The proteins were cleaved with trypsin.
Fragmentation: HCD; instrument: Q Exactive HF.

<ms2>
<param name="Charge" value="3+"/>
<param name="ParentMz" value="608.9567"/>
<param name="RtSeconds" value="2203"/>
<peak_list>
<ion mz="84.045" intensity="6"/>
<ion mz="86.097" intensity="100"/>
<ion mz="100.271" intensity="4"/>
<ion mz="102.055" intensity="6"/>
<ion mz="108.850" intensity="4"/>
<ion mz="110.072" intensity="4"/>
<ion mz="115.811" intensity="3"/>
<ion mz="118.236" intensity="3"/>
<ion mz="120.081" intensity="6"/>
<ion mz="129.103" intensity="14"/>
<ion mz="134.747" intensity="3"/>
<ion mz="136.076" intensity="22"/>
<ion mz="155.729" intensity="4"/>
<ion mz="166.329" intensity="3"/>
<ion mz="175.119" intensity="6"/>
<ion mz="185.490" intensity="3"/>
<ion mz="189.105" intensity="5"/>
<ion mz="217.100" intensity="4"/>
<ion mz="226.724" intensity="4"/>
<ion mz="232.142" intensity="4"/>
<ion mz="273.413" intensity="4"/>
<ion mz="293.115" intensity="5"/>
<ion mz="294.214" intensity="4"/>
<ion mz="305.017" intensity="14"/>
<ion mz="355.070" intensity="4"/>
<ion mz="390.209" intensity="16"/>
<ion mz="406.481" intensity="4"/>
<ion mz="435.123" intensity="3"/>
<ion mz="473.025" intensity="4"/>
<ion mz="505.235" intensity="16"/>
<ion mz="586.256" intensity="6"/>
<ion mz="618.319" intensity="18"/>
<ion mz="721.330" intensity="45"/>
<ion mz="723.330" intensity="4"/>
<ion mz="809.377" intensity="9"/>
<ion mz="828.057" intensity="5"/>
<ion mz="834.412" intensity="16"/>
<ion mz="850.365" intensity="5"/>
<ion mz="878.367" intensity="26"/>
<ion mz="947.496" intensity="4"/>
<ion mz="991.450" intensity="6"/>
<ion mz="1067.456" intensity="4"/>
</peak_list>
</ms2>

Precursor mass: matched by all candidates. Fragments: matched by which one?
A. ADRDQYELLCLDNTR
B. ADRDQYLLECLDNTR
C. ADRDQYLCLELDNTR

Select A (ADRDQYELLCLDNTR). Matching b and y ions: 10 for A, 7 for B and 5 for C.

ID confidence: confident, 99%
Annotation: 84.05 = immonium E-H2O, 86.10 = immonium L/I, 102.06 = immonium E, 136.08 = immonium Y, 175.12 = y1, 189.11 = int. LC-CO, 217.10 = int. LC, 293.12 = int. YE, 390.21 = y3, 505.24 = y4, 586.26 = b5, 618.32 = y5, 721.33 = y6, 834.41 = y7, 850.37 = a7, 878.37 = b7, 947.50 = y8, 991.45 = b8